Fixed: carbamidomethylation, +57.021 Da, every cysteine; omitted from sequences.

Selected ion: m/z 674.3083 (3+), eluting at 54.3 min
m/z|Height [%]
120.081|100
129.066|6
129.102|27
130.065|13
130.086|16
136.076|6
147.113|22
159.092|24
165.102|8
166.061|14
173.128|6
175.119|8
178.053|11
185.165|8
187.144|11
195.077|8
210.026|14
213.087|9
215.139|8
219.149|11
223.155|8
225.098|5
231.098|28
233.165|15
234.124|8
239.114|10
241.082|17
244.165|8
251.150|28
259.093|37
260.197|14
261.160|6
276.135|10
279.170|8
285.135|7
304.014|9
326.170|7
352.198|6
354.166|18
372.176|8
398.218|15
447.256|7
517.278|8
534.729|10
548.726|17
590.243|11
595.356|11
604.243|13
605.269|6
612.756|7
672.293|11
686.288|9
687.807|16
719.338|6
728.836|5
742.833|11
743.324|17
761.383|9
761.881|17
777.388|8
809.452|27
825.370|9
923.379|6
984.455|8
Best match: EELFQGDAFHQSDTHIF
Probability: 0.90
Modifications: none
Molecular formula: C91H125N23O30
Share of listed intensity explained: 37%
Cleavages seen: 7 of 16
Taxon: Homo sapiens
Observed mass: 2019.903 Da
What each peak is: 279.170 [y2+], 517.278 [y4+], 719.338 [y6+], 984.455 [y8+], 687.807 [y12++], 825.370 [y14++], 259.093 [b2+], 372.176 [b3+], 261.160 [y2-H2O+], 398.218 [y3-H2O+], 742.833 [y13-H2O++], 743.324 [y13-NH3++], 241.082 [b2-H2O+], 354.166 [b3-H2O+], 231.098 [a2+], 352.198 [internal THI], 120.081 [imm F]

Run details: Organism: Homo sapiens. Sample details: material: oocyte (single cell); time: germinal vesicle stage; treatment: none (immature). The protein sample was treated with trypsin for digestion. MS instrument: Q Exactive HF | fragmentation: HCD.